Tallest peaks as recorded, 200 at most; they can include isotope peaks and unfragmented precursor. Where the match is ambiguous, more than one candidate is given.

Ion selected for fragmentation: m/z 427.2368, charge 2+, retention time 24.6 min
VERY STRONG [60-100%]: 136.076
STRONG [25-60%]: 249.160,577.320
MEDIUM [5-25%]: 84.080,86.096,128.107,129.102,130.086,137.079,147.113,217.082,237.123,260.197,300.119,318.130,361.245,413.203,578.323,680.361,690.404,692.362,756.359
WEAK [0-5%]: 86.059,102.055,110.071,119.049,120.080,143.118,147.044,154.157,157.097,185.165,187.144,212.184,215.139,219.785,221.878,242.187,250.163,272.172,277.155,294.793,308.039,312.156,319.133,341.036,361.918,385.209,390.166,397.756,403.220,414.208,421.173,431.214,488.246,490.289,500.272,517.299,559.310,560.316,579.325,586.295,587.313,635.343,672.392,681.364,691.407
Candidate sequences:
  YLSETIK (confidence 0.99)
PTMs: none
Formula: C39H64N8O13
Monoisotopic mass: 852.4593 Da
Precursor mass error: -0.3 ppm
Matched intensity: 76%
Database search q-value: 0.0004
Precursor neutral mass: 852.459 Da
Assigned peaks: 136.076 is imm(Y), 577.320 is y5+, 249.160 is a2+, 86.096 is imm(L/I), 147.113 is y1+, 690.404 is y6+, 318.130 is internal SET, 129.102 is y1-H2O+, 578.323 is y5+ 13C, 300.119 is internal SET-H2O, 260.197 is y2+, 361.245 is y3+, 130.086 is y1-NH3+, 217.082 is internal SE, 137.079 is imm(Y) 13C, 84.080 is imm(K-NH3), 691.407 is y6+ 13C, 250.163 is a2+ 13C, 277.155 is b2+, 672.392 is y6-H2O+, 490.289 is y4+, 559.310 is y5-H2O+, 431.214 is internal LSET, 242.187 is y2-H2O+, 319.133 is internal SET 13C, 187.144 is internal TI-CO, 560.316 is y5-H2O+ 13C, 215.139 is internal TI, 102.055 is imm(E), 579.325 is y5+ 13C2

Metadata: The sample under study is from Prevotella intermedia ATCC 25611 = DSM 20706. Recorded for this sample: strain: ATCC 25611. Digestion was done with trypsin. MS/MS acquired on Orbitrap Fusion Lumos.